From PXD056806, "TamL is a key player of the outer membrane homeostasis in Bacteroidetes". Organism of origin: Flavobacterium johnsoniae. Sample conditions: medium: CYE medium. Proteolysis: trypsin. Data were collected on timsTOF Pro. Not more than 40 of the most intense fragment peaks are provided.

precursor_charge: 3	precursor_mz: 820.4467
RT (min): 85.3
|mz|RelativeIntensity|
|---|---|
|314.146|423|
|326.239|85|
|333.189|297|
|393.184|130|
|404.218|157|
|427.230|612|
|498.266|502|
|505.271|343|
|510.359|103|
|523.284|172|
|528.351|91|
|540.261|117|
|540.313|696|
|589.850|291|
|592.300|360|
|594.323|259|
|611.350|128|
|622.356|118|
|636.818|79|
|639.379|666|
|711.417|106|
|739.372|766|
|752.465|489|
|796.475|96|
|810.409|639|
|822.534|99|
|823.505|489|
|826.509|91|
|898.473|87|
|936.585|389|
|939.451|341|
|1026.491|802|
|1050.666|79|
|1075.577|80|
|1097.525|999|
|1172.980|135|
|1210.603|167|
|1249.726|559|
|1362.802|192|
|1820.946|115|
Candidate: NAQLLVLAINQALASEAFSTAGTR [0.99]
Chemical formula: C107H179N31O35 | Bonds covered: 16 of 23 | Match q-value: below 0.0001 | From protein: Quinol:cytochrome c oxidoreductase iron-sulfur protein (SAMN05444388_101280, A0A1M5G6W1) | Position in protein: 356-379 | Measured neutral mass: 2458.318 Da | Order taken from the database: N1-Q3, N10-A12, T20-A21, G22-R24
Identified fragments: 314.146 -> b3; 333.189 -> y3; 427.230 -> b4; 505.271 -> y5; 523.284 -> b5-NH3; 540.261 -> y11-H2O(2+); 540.313 -> b5; 592.300 -> y6; 622.356 -> b6-NH3; 639.379 -> b6; 739.372 -> y7; 752.465 -> b7; 810.409 -> y8; 823.505 -> b8; 936.585 -> b9; 939.451 -> y9; 1026.491 -> y10; 1097.525 -> y11; 1210.603 -> y12; 1249.726 -> b12; 1362.802 -> b13; 1820.946 -> y18